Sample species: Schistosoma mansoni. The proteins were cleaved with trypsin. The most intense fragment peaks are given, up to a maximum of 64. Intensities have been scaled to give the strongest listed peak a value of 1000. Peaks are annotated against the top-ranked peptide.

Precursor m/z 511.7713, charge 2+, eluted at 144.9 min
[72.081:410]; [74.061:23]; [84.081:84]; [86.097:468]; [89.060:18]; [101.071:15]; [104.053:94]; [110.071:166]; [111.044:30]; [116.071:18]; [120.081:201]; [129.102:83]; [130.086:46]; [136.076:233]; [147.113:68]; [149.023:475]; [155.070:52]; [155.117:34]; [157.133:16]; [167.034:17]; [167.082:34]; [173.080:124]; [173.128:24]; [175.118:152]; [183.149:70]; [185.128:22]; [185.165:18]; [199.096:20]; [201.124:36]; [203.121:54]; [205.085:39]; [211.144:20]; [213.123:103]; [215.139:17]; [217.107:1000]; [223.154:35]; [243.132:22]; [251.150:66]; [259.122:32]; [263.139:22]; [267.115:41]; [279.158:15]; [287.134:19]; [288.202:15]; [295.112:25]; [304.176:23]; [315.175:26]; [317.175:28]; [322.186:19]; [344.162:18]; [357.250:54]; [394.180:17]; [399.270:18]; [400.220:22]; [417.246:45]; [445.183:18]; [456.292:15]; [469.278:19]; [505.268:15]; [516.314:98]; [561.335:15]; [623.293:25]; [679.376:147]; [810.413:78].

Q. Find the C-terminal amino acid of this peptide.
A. That is arginine (R).

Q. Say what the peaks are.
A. {"y(1)": 175.118, "y(3)": 417.246, "y(4)": 516.314, "y(5)": 679.376, "y(6)": 810.413, "b(2)": 213.123, "b(3)": 344.162, "y(2)-NH3": 287.134, "y(3)-NH3": 400.220, "a(2)": 185.128, "internal VMY": 394.180, "internal YVLE": 505.268, "Imm-V": 72.081, "Imm-L/I": 86.097, "Imm-M": 104.053, "Imm-Y": 136.076}

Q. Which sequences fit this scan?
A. (ac)-AVMYVLER (0.99)

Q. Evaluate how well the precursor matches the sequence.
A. The calculated m/z equals 511.7706; accordingly, the error equals +1.4 ppm.

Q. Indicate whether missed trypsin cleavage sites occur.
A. Missed cleavages: none.

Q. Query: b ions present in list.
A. b2 and b3.